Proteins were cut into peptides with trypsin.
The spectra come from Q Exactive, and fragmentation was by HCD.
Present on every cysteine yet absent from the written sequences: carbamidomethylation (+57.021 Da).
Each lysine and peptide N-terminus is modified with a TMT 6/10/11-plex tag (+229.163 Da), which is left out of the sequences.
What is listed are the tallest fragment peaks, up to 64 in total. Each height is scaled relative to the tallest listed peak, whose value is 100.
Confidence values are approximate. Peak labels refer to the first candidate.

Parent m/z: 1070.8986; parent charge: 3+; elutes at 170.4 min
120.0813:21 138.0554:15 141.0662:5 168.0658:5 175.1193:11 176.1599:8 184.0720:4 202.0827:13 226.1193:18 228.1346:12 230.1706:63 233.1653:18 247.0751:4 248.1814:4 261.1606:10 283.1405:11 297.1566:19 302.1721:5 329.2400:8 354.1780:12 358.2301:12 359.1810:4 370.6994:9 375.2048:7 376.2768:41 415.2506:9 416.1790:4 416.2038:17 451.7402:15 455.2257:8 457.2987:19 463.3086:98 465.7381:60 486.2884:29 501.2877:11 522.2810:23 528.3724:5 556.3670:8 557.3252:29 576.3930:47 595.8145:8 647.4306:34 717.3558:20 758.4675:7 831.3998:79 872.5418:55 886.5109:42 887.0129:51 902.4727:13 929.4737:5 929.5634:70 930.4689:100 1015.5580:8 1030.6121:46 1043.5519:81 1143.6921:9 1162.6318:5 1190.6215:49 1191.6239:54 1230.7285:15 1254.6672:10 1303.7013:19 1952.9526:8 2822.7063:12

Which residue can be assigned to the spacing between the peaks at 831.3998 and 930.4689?
Observed 99.0691, residue mass 99.0684, matched to valine (V).

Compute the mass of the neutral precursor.
It is 3209.674 Da, since (m/z − 1.00728) × 3 gives that value.

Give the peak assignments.
120.0813: imm F, 184.0720: int(NS-18), 202.0827: int(NS), 226.1193: int(PQ), 230.1706: tag ion, 233.1653: int(LF-28), 261.1606: int(LF), 283.1405: int(GPQ), 297.1566: int(PQA), 302.1721: int(SLT), 354.1780: int(GPQA), 358.2301: b1, 376.2768: y1, 415.2506: b2, 416.1790: int(NSVD), 463.3086: y2, 486.2884: b3, 557.3252: b4, 576.3930: y3, 647.4306: y4, 717.3558: b5, 758.4675: y5-17, 831.3998: b6, 872.5418: y6, 902.4727: a7, 929.5634: y7, 930.4689: b7, 1015.5580: a8, 1030.6121: y8, 1043.5519: b8, 1143.6921: y9, 1162.6318: a9, 1190.6215: b9, 1191.6239: b9 isotope, 1230.7285: y10

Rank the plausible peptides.
1. QGAACNVLFVNSVDM[Oxidation]ESLTGPQAISK (probable, 90%)

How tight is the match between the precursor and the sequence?
A theoretical m/z of 1070.8895 puts the error at +8.5 ppm.

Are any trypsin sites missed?
No site was missed.

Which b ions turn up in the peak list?
b1, b2, b3, b4, b5, b6, b7, b8 and b9.

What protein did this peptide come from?
Tensin-1 (TNS1, Q9HBL0), residues 1699 to 1724.